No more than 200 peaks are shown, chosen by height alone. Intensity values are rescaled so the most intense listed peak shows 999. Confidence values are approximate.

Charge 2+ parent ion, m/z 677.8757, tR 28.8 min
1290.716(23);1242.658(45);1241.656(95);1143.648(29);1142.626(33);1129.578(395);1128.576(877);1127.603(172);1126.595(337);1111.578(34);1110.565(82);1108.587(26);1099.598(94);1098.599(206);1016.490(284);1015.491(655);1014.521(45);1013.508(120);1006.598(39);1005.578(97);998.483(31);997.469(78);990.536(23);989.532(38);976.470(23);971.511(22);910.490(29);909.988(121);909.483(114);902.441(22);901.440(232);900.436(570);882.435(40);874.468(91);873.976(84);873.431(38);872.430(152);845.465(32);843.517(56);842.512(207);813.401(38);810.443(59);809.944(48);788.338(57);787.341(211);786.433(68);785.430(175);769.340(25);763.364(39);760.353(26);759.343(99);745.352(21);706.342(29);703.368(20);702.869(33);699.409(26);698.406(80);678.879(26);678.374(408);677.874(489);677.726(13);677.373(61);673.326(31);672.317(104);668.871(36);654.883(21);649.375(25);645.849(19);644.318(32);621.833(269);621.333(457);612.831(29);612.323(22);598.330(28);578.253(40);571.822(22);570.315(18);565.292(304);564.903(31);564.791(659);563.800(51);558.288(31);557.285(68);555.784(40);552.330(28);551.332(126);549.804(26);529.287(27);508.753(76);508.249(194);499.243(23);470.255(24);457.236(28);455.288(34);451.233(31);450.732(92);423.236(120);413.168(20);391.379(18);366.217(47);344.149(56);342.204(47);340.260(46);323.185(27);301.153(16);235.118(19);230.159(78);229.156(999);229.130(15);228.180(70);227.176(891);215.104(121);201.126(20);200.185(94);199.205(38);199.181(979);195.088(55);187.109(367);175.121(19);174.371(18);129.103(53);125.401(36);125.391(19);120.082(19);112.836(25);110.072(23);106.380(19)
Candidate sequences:
* ILLDDSFKGHPL | near certain, 99%
Elemental formula: C63H99N15O18; Precursor error: +5.6 ppm; Share of listed intensity explained: 71%; Bond coverage: 11 of 11; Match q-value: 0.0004; Protein: NADH-quinone oxidoreductase subunit C (SAMN02745219_02981, A0A1M6KVJ9); Protein positions: 130-141; Neutral mass: 1353.737 Da; Peptide ends: one end was not made by the enzyme; Stretches of unproven order: none
Assignments:
110.072 → immonium H
120.082 → immonium F
195.088 → int(GH)
199.181 → a2
200.185 → a2 13C
227.176 → b2
228.180 → b2 13C
229.156 → y2
230.159 → y2 13C
235.118 → int(HP)
323.185 → int(KGH)
340.260 → b3
342.204 → int(LLD)
344.149 → int(LDD)
366.217 → y3
423.236 → y4
450.732 → y8^2
451.233 → y8^2 13C
455.288 → b4
470.255 → int(FKGH)
499.243 → y9-H2O^2
508.249 → y9^2
508.753 → y9^2 13C
551.332 → y5
555.784 → y10-H2O^2
563.800 → b10^2
564.791 → y10^2
565.292 → y10^2 13C
570.315 → b5
612.323 → b11^2
621.333 → y11^2
621.833 → y11^2 13C
668.871 → p-H2O^2
677.874 → p^2
678.374 → p^2 13C
678.879 → p^2 13C2
698.406 → y6
699.409 → y6 13C
785.430 → y7
786.433 → y7 13C
989.532 → b9
990.536 → b9 13C
997.469 → y9-H2O
1015.491 → y9
1016.490 → y9 13C
1098.599 → a10
1099.598 → a10 13C
1108.587 → b10-H2O
1110.565 → y10-H2O
1111.578 → y10-H2O 13C
1126.595 → b10
1127.603 → b10 13C
1128.576 → y10
1129.578 → y10 13C
1241.656 → y11
1242.658 → y11 13C

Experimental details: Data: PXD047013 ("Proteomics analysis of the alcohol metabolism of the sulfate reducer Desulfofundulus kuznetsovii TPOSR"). Source species: Desulfofundulus sp. TPOSR. Sample details: strain: TPOSR (DSM 110707); genome: GCF_011393055.1; material: cells; time: mid-exponential phase. Proteins were digested with trypsin. Data were collected with HCD fragmentation on Orbitrap Exploris 480.